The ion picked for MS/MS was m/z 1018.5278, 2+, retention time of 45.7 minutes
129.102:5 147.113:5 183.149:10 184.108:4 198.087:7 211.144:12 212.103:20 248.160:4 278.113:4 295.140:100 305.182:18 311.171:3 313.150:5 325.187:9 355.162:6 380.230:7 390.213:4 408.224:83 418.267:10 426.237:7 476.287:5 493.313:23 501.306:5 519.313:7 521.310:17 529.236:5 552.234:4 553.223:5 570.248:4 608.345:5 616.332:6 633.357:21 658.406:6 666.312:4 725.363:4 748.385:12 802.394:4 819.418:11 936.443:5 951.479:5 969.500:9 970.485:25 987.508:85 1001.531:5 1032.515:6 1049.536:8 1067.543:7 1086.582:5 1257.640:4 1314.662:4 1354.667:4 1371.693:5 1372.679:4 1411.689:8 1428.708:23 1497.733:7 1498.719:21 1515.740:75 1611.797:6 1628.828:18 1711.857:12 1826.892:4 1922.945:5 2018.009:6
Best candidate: LPNT[Dehydrated]LSGGGGNVPAADNTLGTK
Chance of being right: 90%
Formula: C86H142N26O31
Calculated monoisotopic mass: 2035.0334 Da
Error: +3.7 ppm
Matched intensity: 90%
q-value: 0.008
Protein match: IPTL-CTERM protein sorting domain-containing protein (MELA_00855, A0A564ZIL9)
Location: 150-171
Order not shown by the fragments: G10-N11, P13-A14
Peaks accounted for: 147.113 is y1, 248.160 is y2, 305.182 is y3, 418.267 is y4, 519.313 is y5, 633.357 is y6, 748.385 is y7, 819.418 is y8, 987.508 is y10, 1086.582 is y11, 1257.640 is y13, 1314.662 is y14, 1371.693 is y15, 1428.708 is y16, 1515.740 is y17, 1628.828 is y18, 1711.857 is y19, 1922.945 is y21, 211.144 is b2, 325.187 is b3, 408.224 is b4, 521.310 is b5, 608.345 is b6, 1049.536 is b12, 129.102 is y1-H2O, 501.306 is y5-H2O, 616.332 is y6-NH3, 802.394 is y8-NH3, 969.500 is y10-H2O, 970.485 is y10-NH3, 1354.667 is y15-NH3, 1411.689 is y16-NH3, 1497.733 is y17-H2O, 1498.719 is y17-NH3, 1611.797 is y18-NH3, 390.213 is b4-H2O, 1032.515 is b12-NH3, 183.149 is a2, 380.230 is a4, 493.313 is a5, 184.108 is internal PN-CO, 198.087 is internal NT[Dehydrated], 212.103 is internal PN, 295.140 is internal PNT[Dehydrated], 311.171 is internal NT[Dehydrated]L, 355.162 is internal PAAD, 570.248 is internal PAADNT

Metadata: organism=Candidatus Methylomirabilis lanthanidiphila. Recorded for this sample: material: enriched S-layer patches from bioreactor enrichment culture; medium: nitrite mineral medium with methane; extract: S-layer enrichment (SDS boiling, ultracentrifugation). Protease: trypsin. The instrument used was Q Exactive.